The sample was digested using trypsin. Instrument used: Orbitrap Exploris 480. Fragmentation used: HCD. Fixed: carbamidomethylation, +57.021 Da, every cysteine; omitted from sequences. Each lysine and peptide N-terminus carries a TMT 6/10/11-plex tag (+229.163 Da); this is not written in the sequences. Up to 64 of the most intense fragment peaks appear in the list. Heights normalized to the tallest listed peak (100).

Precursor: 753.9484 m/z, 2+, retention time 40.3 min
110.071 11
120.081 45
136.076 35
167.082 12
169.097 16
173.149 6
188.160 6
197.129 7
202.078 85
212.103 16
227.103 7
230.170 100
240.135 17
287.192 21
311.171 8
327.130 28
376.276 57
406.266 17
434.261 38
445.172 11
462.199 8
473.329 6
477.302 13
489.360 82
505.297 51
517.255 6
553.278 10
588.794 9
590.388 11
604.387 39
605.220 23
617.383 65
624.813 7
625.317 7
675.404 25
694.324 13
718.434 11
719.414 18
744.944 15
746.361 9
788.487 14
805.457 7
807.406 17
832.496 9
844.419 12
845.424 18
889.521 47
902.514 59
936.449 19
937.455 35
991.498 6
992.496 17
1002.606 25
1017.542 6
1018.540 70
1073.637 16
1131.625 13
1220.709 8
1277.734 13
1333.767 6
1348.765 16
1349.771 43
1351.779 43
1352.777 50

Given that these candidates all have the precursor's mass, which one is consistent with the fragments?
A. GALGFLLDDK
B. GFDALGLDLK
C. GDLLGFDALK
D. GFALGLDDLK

The answer is D. b and y ions that find a matching peak: 8 for A, 9 for B, 6 for C and 16 for D.

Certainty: secure, 99%
Peak assignments: 376.276 y1 +K; 489.360 y2 +L; 604.387 y3 +D; 719.414 y4 +D; 832.496 y5 +L; 889.521 y6 +G; 1002.606 y7 +L; 1073.637 y8 +A; 1220.709 y9 +F; 287.192 b1 +G; 434.261 b2 +F; 505.297 b3 +A; 675.404 b5 +LG; 788.487 b6 +L; 1018.540 b8 +DD; 1131.625 b9 +L; 406.266 a2; 477.302 a3; 744.944 p-H2O 2+; 120.081 imm. F; 230.170 cleaved tag